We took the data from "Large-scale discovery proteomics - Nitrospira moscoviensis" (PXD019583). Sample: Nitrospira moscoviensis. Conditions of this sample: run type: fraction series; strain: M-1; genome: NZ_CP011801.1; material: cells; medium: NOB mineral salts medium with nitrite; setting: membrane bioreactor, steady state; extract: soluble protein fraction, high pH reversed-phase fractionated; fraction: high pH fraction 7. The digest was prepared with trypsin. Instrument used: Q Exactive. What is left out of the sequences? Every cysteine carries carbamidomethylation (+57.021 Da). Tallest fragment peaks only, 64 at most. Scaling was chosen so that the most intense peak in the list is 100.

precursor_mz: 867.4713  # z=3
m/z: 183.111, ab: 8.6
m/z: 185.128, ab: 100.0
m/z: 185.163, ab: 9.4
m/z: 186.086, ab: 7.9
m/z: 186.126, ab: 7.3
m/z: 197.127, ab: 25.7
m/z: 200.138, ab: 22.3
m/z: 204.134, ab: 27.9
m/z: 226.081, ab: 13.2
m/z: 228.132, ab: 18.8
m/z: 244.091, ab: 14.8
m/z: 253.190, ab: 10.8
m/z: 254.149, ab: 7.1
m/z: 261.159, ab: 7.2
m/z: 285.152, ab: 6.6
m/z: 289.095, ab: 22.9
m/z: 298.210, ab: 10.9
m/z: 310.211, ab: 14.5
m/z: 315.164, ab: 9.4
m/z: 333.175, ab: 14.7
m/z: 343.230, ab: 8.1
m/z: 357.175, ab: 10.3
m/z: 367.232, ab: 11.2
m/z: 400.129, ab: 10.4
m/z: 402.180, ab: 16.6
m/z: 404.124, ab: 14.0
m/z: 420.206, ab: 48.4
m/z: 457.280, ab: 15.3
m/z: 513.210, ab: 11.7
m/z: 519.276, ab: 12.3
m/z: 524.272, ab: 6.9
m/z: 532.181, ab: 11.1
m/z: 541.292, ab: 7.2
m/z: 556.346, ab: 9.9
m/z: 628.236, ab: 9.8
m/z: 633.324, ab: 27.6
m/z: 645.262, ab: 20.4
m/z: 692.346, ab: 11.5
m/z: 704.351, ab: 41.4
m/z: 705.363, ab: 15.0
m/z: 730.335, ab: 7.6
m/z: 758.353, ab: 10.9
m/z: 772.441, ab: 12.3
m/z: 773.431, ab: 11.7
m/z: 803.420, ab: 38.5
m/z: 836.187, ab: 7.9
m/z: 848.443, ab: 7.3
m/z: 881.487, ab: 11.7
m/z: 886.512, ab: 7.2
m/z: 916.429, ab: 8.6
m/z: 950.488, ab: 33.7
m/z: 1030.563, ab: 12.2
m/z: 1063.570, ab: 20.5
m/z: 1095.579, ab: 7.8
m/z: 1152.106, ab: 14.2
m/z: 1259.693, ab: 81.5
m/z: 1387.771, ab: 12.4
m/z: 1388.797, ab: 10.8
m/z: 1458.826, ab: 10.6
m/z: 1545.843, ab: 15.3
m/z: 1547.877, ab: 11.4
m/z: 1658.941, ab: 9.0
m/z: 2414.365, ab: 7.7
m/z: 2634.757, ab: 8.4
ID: ALLNECQLLSAKPVLFVANVSEGK
Probability: 99%
Modified residues: only the fixed ones; Molecular formula: C116H194N30O35S; Theoretical neutral mass: 2599.4044 Da; Precursor error: -4.7 ppm; Matched intensity: 76%; Bonds covered: 18 of 23; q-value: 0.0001; Organism: Nitrospira moscoviensis; Observed mass: 2599.392 Da
Ions assigned:
- y2 +GK, 204.134
- y3 +E, 333.175
- y4 +S, 420.206
- y5 +V, 519.276
- y6 +N, 633.324
- y7 +A, 704.351
- y8 +V, 803.420
- y9 +F, 950.488
- y10 +L, 1063.570
- y12 +PV, 1259.693
- y13 +K, 1387.771
- y14 +A, 1458.826
- y15 +S, 1545.843
- y15 2+, 773.431
- y16 +L, 1658.941
- y17 2+ +L, 886.512
- y19 2+ +CQ, 1030.563
- y21 2+ +NE, 1152.106
- b2 +AL, 185.128
- b3 +L, 298.210
- b5 +NE, 541.292
- y3-H2O, 315.164
- b5-NH3, 524.272
- internal AN, 186.086
- internal PV, 197.127
- internal AK, 200.138
- internal NE-H2O, 226.081
- internal LN, 228.132
- internal NE, 244.091
- internal LF, 261.159
- internal VAN, 285.152
- internal CQ, 289.095
- internal PVL, 310.211
- internal LNE, 357.175
- internal CQL, 402.180
- internal NEC, 404.124
- internal PVLF, 457.280
- internal NECQ, 532.181
- internal PVLFV, 556.346